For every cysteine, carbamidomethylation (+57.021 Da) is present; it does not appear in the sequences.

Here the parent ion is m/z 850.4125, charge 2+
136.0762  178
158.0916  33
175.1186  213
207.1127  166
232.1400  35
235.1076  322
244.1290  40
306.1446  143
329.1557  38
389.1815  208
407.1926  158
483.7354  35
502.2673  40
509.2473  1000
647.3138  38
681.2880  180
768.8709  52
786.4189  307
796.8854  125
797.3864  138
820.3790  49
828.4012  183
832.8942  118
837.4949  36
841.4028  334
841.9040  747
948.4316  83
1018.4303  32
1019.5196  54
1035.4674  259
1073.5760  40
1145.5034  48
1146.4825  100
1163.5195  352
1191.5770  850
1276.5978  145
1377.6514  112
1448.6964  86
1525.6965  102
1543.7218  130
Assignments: y1 (175.12); y2 (232.14); y4 (509.25); y6 (681.29); y11 2+ (647.31); y14 2+ (768.87); b2 (235.11); b3 (306.14); b4 (407.19); b9 (1019.52); b11 (1191.58); b14 (1525.70); y1-NH3 (158.09); y3-NH3 (329.16); y7-NH3 (820.38); y8-NH3 (948.43); y9-NH3 (1035.47); y10-NH3 (1163.52); y11-NH3 (1276.60); y12-NH3 (1377.65); y13-NH3 (1448.70); b4-H2O (389.18); b5-H2O (502.27); a2 (207.11); precursor-H2O 2+ (841.40); precursor-NH3 2+ (841.90); int. AAT (244.13); Y immonium (136.08)
Match: YAATIQSQRGDYNGR
Posterior probability: 99%
Alternative assignments: none
Mods: none; Elemental formula: C71H110N24O25; Mass error: +1.8 ppm; Precursor neutral mass: 1698.810 Da; Order not fixed by the main ion series: I5-R9, G10-D11, Y12-N13

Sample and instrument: The sample was obtained from Frankia alni ACN14a. Sample conditions: strain: ACN14a. The protein sample was treated with trypsin for digestion. Mass spectrometer used: Q Exactive.